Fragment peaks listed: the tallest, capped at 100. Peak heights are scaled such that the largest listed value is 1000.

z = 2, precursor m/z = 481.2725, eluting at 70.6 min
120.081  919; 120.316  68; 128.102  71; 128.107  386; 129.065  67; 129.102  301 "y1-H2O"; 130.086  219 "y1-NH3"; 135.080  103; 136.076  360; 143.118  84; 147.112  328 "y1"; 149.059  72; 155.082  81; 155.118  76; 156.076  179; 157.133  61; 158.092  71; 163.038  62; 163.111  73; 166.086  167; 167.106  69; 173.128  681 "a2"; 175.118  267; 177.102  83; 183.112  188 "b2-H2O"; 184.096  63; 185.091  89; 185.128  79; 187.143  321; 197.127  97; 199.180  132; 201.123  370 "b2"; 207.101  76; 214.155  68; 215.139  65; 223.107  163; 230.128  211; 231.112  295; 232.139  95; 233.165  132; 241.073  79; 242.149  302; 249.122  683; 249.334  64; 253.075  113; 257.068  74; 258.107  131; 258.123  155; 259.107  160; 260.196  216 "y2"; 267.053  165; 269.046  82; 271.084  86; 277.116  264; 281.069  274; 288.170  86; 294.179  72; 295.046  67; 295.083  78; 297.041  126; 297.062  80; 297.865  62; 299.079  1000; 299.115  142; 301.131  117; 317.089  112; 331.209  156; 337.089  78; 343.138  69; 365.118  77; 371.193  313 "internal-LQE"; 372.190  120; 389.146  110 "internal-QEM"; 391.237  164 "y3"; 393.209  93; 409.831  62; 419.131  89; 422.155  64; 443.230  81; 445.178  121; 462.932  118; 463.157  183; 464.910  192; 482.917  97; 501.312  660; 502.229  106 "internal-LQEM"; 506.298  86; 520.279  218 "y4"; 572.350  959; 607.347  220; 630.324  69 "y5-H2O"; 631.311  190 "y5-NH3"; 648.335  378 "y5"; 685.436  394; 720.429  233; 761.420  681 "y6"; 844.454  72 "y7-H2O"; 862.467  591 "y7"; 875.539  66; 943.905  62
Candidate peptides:
1) VTLQEMLK | 99%
Elemental formula: C42H76N10O13S | Calculated monoisotopic mass: 960.5314 Da | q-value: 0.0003 | From protein: Conserved oligomeric Golgi complex subunit 1 (COG1, Q8WTW3) | Organism: Homo sapiens | Observed mass: 960.530 Da | Order taken from the database: none

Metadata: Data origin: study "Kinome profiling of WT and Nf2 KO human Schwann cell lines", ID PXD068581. The sample was obtained from Homo sapiens. Sample details: strain: hTERT ipn02.3 2lambda Schwann cell line; material: cultured Schwann cells; genotype: NF2 knockout; clone: NF2 knockout clone 3; medium: DMEM with 10% fetal bovine serum; extract: multiplexed kinase inhibitor bead (MIB) enrichment. Protease used: trypsin. Tandem mass spectra were obtained on Q Exactive HF by means of HCD fragmentation.